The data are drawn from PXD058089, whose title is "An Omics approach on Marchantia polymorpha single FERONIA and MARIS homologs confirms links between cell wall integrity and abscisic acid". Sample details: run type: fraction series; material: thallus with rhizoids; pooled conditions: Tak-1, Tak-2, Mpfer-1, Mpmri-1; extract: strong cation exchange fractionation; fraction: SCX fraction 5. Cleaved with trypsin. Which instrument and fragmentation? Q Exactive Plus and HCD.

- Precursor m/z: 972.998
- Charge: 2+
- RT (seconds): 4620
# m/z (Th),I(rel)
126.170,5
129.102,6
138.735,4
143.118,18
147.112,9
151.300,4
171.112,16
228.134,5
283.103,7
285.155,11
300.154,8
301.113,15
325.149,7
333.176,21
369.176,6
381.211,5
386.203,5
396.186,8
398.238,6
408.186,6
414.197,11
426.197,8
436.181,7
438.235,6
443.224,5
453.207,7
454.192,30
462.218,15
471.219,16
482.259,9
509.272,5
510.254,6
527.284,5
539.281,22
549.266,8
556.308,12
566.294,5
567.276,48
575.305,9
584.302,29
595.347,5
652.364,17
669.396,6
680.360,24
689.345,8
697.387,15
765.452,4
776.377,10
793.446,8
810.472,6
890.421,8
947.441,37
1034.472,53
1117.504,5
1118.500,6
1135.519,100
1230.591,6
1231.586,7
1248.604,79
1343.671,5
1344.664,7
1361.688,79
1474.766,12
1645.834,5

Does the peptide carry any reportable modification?
Negative.

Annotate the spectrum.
[(147.112, "y1"), (333.176, "y3"), (462.218, "y4"), (575.305, "y5"), (689.345, "y6"), (776.377, "y7"), (890.421, "y8"), (947.441, "y9"), (1034.472, "y10"), (1135.519, "y11"), (1248.604, "y12"), (1361.688, "y13"), (1474.766, "y14"), (1645.834, "y16"), (171.112, "b2"), (300.154, "b3"), (471.219, "b5"), (584.302, "b6"), (697.387, "b7"), (810.472, "b8"), (129.102, "y1-H2O"), (1117.504, "y11-H2O"), (1118.500, "y11-NH3"), (1230.591, "y12-H2O"), (1231.586, "y12-NH3"), (1343.671, "y13-H2O"), (1344.664, "y13-NH3"), (453.207, "b5-H2O"), (454.192, "b5-NH3"), (566.294, "b6-H2O"), (567.276, "b6-NH3"), (680.360, "b7-NH3"), (793.446, "b8-NH3"), (143.118, "a2"), (443.224, "a5"), (556.308, "a6"), (228.134, "internal NI"), (283.103, "internal EGN-H2O"), (285.155, "internal GNI"), (301.113, "internal EGN"), (398.238, "internal GNIL"), (414.197, "internal IEGN")]

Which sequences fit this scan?
GIEGNILLTSGNSNLEGEK
Conf.: near certain

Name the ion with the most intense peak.
m/z 1135.519 is assigned as y11, that is, the last 11 residues (TSGNSNLEGEK), charge 1+.

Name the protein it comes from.
C2H2-type domain-containing protein (AXG93_638s1280, A0A176W536), residues 550 to 568 (not unique: other genes encoding it, 1).